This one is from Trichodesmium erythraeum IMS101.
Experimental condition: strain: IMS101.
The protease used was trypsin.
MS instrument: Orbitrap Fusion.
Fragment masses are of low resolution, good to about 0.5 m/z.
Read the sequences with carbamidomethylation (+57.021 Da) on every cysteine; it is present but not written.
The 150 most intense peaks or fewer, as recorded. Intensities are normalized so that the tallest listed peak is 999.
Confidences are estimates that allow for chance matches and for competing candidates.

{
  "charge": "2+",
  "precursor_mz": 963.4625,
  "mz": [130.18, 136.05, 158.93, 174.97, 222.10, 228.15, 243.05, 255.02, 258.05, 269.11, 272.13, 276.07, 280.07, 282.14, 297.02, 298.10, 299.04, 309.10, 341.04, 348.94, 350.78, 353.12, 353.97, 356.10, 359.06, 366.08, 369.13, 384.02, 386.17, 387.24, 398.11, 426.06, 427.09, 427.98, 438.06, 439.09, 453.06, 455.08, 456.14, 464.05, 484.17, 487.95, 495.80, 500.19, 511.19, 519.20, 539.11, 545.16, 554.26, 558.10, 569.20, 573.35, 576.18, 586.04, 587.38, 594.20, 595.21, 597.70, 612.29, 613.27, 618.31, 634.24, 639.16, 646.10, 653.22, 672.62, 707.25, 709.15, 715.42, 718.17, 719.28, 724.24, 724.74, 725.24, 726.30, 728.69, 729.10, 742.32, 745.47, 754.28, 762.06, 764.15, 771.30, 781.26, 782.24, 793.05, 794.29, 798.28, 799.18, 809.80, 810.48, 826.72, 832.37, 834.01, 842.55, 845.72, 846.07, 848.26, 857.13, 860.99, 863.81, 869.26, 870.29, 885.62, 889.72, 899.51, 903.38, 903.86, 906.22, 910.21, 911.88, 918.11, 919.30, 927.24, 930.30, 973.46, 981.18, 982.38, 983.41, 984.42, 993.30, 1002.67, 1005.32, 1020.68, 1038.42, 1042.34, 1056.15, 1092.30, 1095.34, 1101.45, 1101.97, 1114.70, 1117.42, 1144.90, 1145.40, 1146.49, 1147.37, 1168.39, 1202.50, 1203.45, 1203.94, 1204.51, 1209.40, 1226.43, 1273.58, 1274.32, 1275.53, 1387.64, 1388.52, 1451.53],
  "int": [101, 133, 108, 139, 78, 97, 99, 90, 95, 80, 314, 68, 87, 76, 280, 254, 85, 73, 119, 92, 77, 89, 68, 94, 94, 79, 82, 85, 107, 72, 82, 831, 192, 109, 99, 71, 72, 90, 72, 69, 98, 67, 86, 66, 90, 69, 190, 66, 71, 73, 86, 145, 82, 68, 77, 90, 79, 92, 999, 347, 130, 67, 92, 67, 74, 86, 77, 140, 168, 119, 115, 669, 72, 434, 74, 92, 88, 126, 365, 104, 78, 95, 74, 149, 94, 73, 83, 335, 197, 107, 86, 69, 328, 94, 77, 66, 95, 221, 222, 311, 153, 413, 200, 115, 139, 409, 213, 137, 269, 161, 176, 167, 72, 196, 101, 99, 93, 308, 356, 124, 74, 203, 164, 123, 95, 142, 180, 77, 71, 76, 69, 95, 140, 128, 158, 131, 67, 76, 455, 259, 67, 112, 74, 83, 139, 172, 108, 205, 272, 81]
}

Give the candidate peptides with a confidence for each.
[Gln->pyro-Glu]-QWQINAGYLAGEPENPR
Estimated confidence: 0.99
Next best: none found

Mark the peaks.
612.29	y5
426.06	b3
724.24	b6
1202.50	y11
869.26	y8
613.27	y5 isotope
798.28	y7
272.13	y2
982.38	y9
1203.45	y11 isotope
1387.64	y13
870.29	y8 isotope
799.18	y7 isotope
427.09	b3 isotope
539.11	b4
1145.40	y10
781.26	b7
573.35	y10++
174.97	y1
1273.58	y12
136.05	imm. Y
1146.49	y10 isotope
158.93	imm. W
386.17	y3
782.24	b7 isotope
511.19	a4
255.02	y2-NH3
594.20	y5-H2O
280.07	b2-H2O
369.13	y3-NH3
398.11	a3
707.25	b6-NH3
1168.39	b11-NH3
653.22	b5

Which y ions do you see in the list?
y1, y2, y3, y5, y7, y8, y9, y10, y11, y12 and y13.

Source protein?
Carbohydrate-selective porin OprB (Tery_4466, Q10WC1), residues 281 to 297.

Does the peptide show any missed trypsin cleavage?
None.

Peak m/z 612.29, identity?
m/z: 612.29 | Ion: y5 | Description: the last 5 residues (PENPR), charge 1+